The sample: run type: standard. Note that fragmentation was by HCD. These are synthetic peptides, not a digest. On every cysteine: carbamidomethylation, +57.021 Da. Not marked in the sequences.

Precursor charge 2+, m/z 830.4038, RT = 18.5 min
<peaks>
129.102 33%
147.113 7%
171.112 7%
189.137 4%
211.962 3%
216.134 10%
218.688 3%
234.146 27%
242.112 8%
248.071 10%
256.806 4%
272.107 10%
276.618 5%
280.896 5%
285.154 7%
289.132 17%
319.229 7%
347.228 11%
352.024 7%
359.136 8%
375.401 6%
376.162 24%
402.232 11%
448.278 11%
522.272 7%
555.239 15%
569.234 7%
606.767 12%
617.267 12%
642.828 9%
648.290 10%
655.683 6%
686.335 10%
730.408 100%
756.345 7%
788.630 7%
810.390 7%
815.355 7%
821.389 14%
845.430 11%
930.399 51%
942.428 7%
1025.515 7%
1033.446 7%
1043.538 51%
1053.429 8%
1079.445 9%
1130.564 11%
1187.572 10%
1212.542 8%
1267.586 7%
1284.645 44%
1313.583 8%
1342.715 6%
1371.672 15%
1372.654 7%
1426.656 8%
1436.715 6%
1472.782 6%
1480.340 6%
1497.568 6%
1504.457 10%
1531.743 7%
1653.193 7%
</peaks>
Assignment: KCSPGSPTDPNATLSK
Assignment confidence: firm
Mods: only the fixed ones
Elemental formula: C68H114N20O26S
Calculated monoisotopic mass: 1658.7934 Da
Precursor mass error: -0.2 ppm
Intensity explained: 74%
Cleavages seen: 11 of 15
Stretches of unproven order: K1-C2, P7-T8, P10-A12
Annotation:
<peaks>
129.102 33% "y1-H2O"
147.113 7% "y1"
171.112 7% "unassigned"
189.137 4% "unassigned"
211.962 3% "unassigned"
216.134 10% "y2-H2O"
218.688 3% "unassigned"
234.146 27% "y2"
242.112 8% "int(SPG)"
248.071 10% "int(CS)"
256.806 4% "unassigned"
272.107 10% "b2-NH3"
276.618 5% "unassigned"
280.896 5% "unassigned"
285.154 7% "unassigned"
289.132 17% "b2"
319.229 7% "unassigned"
347.228 11% "y3"
352.024 7% "unassigned"
359.136 8% "b3-NH3"
375.401 6% "unassigned"
376.162 24% "b3"
402.232 11% "unassigned"
448.278 11% "y4"
522.272 7% "y10^2+"
555.239 15% "int(PGSPTD)"
569.234 7% "unassigned"
606.767 12% "b12^2+"
617.267 12% "b6"
642.828 9% "y13^2+"
648.290 10% "b13-H2O^2+"
655.683 6% "unassigned"
686.335 10% "y14^2+"
730.408 100% "y7"
756.345 7% "unassigned"
788.630 7% "unassigned"
810.390 7% "unassigned"
815.355 7% "unassigned"
821.389 14% "precursor-H2O^2+"
845.430 11% "y8"
930.399 51% "b9"
942.428 7% "unassigned"
1025.515 7% "y10-H2O"
1033.446 7% "unassigned"
1043.538 51% "y10"
1053.429 8% "unassigned"
1079.445 9% "unassigned"
1130.564 11% "y11"
1187.572 10% "y12"
1212.542 8% "b12"
1267.586 7% "unassigned"
1284.645 44% "y13"
1313.583 8% "b13"
1342.715 6% "unassigned"
1371.672 15% "y14"
1372.654 7% "unassigned"
1426.656 8% "b14"
1436.715 6% "unassigned"
1472.782 6% "unassigned"
1480.340 6% "unassigned"
1497.568 6% "unassigned"
1504.457 10% "unassigned"
1531.743 7% "unassigned"
1653.193 7% "unassigned"
</peaks>